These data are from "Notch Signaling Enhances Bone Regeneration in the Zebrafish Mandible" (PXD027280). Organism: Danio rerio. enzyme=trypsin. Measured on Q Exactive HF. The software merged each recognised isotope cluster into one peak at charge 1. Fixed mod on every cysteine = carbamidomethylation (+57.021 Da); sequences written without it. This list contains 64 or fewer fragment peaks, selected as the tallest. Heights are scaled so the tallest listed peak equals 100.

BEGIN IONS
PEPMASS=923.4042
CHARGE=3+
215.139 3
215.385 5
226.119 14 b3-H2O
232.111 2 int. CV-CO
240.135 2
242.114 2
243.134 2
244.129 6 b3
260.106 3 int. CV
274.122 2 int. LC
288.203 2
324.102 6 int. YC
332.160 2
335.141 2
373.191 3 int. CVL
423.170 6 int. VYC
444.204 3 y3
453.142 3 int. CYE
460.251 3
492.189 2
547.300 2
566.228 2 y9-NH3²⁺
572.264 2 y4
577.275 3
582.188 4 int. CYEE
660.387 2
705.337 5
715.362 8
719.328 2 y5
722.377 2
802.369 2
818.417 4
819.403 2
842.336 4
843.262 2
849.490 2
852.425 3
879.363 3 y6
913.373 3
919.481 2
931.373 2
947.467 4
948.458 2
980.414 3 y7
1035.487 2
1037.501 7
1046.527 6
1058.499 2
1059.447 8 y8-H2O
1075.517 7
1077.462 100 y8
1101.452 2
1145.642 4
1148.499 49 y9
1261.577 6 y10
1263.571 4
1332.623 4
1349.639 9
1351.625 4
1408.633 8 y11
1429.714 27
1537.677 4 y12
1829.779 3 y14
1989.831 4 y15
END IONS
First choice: GSVYCVLCYEEFLAPTCFQCHK, very high, 99%
Molecular formula: C122H178N30O36S4
Precursor error: +0.2 ppm
Bonds covered: 13 of 21
Taxon: Danio rerio
Precursor neutral mass: 2767.191 Da
Residues the ladder does not order: G1-V3, Y4-L7, Y9-E10, C20-K22